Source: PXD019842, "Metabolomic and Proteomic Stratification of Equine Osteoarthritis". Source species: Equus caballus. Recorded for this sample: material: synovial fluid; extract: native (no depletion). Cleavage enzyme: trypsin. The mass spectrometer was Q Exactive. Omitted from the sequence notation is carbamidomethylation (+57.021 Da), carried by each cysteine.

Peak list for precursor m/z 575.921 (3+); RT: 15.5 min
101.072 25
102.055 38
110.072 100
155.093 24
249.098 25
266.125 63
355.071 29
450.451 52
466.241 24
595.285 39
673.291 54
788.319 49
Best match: HQTVEQNTDGRNPDD
P(correct): 90%
Other candidates: n/a
Mods: none
Chemical formula: C67H104N24O30
Explained intensity: 80%
Backbone bonds with an ion: 5 of 14
Source protein: Serotransferrin (TF, P27425)
Protein's organism: Equus caballus
Neutral mass: 1724.741 Da
Termini: one end was not made by the enzyme
Order taken from the database: H1-Q2, T3-V4, Q6-T8, G10-D15
Interpreted peaks: 101.072 [immonium Q], 102.055 [immonium E], 110.072 [immonium H], 249.098 [b2-NH3], 266.125 [b2], 466.241 [b4], 595.285 [b5], 673.291 [y6], 788.319 [y7]